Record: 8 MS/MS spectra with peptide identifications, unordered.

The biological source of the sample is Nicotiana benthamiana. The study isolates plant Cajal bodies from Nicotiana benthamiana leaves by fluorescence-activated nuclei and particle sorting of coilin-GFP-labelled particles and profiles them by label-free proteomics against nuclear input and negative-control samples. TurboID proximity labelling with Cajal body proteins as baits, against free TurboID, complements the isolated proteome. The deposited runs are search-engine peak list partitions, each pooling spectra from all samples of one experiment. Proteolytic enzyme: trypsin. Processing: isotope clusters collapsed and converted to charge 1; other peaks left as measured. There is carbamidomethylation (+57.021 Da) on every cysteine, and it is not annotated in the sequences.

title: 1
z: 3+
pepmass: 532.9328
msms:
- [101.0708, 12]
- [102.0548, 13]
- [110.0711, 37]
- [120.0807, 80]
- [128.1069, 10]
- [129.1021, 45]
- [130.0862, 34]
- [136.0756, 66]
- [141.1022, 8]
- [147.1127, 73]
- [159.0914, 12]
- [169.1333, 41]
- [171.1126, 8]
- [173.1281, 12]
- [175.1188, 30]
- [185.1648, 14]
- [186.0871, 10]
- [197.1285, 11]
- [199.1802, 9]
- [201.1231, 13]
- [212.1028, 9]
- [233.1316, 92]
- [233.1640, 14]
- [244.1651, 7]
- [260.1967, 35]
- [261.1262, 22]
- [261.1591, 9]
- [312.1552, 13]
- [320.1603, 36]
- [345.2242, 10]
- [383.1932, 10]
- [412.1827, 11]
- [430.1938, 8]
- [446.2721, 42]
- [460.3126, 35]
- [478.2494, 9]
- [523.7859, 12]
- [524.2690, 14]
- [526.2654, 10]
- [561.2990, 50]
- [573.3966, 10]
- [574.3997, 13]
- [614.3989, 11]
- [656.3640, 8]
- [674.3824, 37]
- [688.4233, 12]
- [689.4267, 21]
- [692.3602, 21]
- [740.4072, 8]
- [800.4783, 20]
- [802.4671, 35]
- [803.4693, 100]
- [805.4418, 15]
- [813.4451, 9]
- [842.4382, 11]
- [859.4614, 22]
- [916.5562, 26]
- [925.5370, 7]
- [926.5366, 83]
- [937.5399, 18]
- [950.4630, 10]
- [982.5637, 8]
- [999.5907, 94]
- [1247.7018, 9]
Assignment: ESLASSYGQLDTGLR
Confidence: very likely
What each peak is: immonium Y 136.0756, y5 561.2990, y4 446.2721, y6 674.3824, y1 175.1188, y8 859.4614, a1 102.0548, b3-H2O 312.1552, immonium Q 101.0708, y8-NH3 842.4382, b4-H2O 383.1932, y3 345.2242

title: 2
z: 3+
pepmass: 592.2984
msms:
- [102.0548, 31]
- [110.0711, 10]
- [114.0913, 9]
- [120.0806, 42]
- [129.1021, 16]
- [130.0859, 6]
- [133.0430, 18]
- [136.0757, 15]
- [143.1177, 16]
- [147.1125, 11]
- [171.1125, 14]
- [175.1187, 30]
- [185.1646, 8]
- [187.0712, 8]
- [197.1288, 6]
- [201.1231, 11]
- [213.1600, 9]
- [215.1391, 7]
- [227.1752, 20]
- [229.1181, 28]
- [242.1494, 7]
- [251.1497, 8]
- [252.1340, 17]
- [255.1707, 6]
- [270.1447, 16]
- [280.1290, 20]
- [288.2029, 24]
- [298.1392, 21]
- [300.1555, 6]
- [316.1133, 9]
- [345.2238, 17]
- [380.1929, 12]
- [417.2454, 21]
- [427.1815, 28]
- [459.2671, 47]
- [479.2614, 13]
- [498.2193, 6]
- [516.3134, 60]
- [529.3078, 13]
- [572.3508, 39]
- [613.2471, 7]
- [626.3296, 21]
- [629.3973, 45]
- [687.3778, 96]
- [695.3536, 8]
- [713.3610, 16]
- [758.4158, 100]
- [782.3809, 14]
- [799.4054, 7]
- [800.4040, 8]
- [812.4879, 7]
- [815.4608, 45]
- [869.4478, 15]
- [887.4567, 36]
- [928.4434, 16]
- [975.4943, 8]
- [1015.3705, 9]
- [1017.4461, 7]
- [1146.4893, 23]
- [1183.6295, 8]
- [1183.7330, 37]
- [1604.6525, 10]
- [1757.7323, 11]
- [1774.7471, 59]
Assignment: IHEVFSSCGEIVEIR
Confidence: near certain
What each peak is: y4 516.3134, y7 815.4608, y5 629.3973, immonium F 120.0806, immonium E 102.0548, y1 175.1187, y2 288.2029, b10 1146.4893, y3 417.2454, b5 626.3296, immonium C(cam) 133.0430, b6 713.3610, b7-H2O 782.3809, b4 479.2614, b3 380.1929, immonium H 110.0711, b2 251.1497, y8 975.4943, b6-H2O 695.3536, b9 1017.4461, GEI internal 300.1555

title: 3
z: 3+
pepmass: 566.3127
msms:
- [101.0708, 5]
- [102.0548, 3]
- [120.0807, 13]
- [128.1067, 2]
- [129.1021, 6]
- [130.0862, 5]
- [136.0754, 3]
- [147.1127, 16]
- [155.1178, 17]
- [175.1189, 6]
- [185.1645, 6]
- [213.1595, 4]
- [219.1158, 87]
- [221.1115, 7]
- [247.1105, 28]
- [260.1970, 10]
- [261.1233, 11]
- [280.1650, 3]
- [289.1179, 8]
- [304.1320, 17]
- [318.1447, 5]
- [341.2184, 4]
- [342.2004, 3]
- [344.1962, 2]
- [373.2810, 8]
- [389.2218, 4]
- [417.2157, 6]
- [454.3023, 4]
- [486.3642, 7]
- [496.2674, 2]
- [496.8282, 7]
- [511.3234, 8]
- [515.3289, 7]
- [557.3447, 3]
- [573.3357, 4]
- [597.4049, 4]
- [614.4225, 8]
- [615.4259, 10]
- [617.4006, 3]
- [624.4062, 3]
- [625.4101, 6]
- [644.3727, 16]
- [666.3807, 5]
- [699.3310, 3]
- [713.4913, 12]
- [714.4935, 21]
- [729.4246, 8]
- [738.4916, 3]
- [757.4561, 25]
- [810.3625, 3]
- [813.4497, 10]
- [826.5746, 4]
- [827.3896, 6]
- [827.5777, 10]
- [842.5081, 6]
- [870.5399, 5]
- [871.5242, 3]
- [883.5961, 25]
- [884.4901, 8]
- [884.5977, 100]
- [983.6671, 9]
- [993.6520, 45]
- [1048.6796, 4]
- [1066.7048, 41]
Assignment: LVQDENQLLENILR
Confidence: very likely
What each peak is: y6 757.4561, y5 644.3727, y4 515.3289, b7 827.3896, a2 185.1645, y1 175.1189, y7 870.5399, immonium Q 101.0708, b3 341.2184, b2 213.1595, b6 699.3310, b7-NH3 810.3625, immonium E 102.0548

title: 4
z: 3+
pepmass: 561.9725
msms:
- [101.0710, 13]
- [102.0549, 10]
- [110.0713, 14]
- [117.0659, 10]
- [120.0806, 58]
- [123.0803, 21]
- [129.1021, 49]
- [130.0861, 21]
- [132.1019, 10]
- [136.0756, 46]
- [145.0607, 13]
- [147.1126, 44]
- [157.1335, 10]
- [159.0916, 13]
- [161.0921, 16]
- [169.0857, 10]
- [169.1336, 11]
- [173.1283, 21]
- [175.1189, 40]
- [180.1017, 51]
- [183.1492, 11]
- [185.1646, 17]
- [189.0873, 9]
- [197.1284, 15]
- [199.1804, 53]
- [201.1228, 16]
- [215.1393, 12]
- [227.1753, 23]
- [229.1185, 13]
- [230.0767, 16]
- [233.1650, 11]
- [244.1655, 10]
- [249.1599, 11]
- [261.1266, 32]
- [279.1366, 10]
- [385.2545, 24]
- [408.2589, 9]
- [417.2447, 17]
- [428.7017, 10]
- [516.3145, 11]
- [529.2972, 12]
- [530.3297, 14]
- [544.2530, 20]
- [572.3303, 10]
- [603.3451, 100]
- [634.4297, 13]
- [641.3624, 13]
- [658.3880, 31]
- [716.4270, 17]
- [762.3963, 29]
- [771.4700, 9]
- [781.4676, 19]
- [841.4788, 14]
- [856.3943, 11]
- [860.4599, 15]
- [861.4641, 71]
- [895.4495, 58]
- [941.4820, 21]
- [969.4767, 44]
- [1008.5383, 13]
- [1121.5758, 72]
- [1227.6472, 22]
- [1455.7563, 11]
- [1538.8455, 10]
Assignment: TSSIYLM(ox)TLQGQVVK
Confidence: very likely
What each peak is: y1-H2O 129.1021, immonium Y 136.0756, y1 147.1126, y6 658.3880, y3++ 173.1283, y1-NH3 130.0861, a2 161.0921, y5 530.3297, immonium Q 101.0710, y6-NH3 641.3624, b2 189.0873, y7 771.4700

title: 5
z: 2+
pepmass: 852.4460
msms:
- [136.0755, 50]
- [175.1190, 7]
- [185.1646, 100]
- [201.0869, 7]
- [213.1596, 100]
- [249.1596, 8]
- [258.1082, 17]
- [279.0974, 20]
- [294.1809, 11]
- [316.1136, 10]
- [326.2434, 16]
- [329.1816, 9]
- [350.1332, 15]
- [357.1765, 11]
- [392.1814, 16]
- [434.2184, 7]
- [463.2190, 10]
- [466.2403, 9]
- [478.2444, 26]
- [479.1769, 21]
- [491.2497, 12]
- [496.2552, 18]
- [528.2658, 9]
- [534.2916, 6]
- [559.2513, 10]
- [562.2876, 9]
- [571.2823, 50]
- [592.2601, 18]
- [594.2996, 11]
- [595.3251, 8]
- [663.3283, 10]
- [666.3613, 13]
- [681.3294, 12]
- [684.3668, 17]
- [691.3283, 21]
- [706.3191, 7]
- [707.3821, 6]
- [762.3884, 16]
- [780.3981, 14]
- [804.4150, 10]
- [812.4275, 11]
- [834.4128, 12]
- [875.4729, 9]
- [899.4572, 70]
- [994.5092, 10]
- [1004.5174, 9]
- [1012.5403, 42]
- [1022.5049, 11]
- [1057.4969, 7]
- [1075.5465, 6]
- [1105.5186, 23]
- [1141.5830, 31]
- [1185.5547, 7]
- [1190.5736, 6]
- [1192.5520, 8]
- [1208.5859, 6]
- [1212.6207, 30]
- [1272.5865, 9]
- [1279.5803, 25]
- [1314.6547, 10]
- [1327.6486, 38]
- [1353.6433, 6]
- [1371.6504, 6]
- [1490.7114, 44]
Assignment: VLLVSSPSAAEECLTK
Confidence: very likely
What each peak is: a2 185.1646, b2 213.1596, y12 1279.5803, y10 1105.5186, b3 326.2434, y11 1192.5520

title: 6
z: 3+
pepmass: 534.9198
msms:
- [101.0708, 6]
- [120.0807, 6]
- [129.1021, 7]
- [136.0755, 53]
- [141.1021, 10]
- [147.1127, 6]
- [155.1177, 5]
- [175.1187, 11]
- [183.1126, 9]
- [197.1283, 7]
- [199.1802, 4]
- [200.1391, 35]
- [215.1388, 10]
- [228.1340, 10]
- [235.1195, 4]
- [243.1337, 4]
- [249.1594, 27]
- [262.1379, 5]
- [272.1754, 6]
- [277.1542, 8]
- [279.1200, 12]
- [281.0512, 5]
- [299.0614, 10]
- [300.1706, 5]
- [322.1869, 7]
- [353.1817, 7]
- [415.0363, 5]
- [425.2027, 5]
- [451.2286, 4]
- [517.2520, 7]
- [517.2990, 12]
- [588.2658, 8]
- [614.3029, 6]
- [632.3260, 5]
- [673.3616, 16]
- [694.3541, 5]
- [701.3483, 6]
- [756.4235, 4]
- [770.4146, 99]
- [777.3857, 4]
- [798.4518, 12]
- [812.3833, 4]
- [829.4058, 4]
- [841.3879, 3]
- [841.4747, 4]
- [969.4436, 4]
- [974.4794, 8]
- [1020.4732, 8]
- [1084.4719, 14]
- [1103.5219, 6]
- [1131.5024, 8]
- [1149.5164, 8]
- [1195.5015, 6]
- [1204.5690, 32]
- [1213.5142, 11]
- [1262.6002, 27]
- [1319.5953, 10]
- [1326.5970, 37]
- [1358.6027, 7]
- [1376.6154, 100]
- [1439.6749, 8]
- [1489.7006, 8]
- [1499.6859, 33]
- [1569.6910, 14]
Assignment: YLLEDQM(ox)KDEFR
Confidence: near certain
What each peak is: immonium Y 136.0755, y10 1326.5970, a2 249.1594, y10-CH4SO 1262.6002, y8 1084.4719, y1 175.1187, y9 1213.5142, y11 1439.6749, b2 277.1542, b8-NH3 1020.4732, y9-CH4SO 1149.5164, y2 322.1869, immonium F 120.0807, y9-H2O 1195.5015, immonium Q 101.0708, y5 694.3541, y3 451.2286, y7 969.4436, y6-CH4SO 777.3857, y6 841.3879

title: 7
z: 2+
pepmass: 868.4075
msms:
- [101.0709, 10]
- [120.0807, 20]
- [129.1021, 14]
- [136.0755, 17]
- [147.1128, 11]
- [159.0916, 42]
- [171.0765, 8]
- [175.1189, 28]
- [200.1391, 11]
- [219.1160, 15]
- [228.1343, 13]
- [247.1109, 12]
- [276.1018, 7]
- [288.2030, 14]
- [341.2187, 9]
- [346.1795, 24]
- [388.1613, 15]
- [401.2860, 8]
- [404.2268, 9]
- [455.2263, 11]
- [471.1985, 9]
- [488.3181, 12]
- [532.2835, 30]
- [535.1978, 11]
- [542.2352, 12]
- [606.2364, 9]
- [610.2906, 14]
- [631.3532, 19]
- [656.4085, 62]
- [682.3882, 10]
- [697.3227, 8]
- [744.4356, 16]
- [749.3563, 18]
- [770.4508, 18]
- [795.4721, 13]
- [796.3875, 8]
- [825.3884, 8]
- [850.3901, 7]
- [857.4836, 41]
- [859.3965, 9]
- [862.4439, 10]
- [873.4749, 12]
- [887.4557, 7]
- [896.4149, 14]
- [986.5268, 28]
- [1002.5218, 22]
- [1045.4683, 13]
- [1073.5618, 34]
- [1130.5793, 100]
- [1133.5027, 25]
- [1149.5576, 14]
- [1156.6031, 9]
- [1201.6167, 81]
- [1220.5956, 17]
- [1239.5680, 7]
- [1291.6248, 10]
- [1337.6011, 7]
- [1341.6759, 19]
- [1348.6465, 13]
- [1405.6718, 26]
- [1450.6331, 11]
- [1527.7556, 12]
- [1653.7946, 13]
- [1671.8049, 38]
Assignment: SGWGM(ox)AGSESNPASLLR
Confidence: near certain
What each peak is: y11 1130.5793, y12 1201.6167, y6 656.4085, immonium W 159.0916, y8 857.4836, y10 1073.5618, y1 175.1189, y9 986.5268, y14 1405.6718, y14-CH4SO 1341.6759, y7 770.4508, b4 388.1613, y2 288.2030, y13 1348.6465, b6-CH4SO 542.2352, y4 488.3181, y15-CH4SO 1527.7556, b5 535.1978, prec-H2O++ 859.3965, b6 606.2364, b5-CH4SO 471.1985, y15++ 796.3875, y3 401.2860, GM(ox)A internal 276.1018

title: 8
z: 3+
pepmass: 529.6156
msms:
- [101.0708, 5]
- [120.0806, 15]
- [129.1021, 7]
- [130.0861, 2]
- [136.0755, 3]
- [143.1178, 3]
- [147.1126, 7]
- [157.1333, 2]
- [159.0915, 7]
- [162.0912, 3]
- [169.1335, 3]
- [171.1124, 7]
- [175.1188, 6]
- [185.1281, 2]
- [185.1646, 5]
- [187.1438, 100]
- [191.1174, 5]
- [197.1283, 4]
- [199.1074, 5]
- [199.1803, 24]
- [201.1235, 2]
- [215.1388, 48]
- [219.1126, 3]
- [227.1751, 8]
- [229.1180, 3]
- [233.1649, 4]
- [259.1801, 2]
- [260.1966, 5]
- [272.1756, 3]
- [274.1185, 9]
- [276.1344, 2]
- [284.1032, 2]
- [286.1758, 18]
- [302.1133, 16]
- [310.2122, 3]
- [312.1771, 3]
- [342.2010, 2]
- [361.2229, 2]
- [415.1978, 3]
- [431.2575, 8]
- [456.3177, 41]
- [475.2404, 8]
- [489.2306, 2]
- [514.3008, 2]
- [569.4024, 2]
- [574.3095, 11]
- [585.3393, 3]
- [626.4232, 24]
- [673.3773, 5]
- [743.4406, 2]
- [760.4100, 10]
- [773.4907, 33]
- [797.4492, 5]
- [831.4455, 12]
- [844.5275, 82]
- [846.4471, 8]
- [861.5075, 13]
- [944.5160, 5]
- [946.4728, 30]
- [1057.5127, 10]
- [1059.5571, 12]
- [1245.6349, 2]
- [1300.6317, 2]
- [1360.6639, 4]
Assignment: LLDWIDASVVYHR
Confidence: near certain
What each peak is: y8 946.4728, a2 199.1803, SVV internal 286.1758, y9 1059.5571, y7 831.4455, y4 574.3095, y6 760.4100, y3 475.2404, b2 227.1751, immonium W 159.0915, y1 175.1188, y5 673.3773, y11 1360.6639, LDW internal 415.1978, y2 312.1771, immonium Y 136.0755, b3 342.2010, y10 1245.6349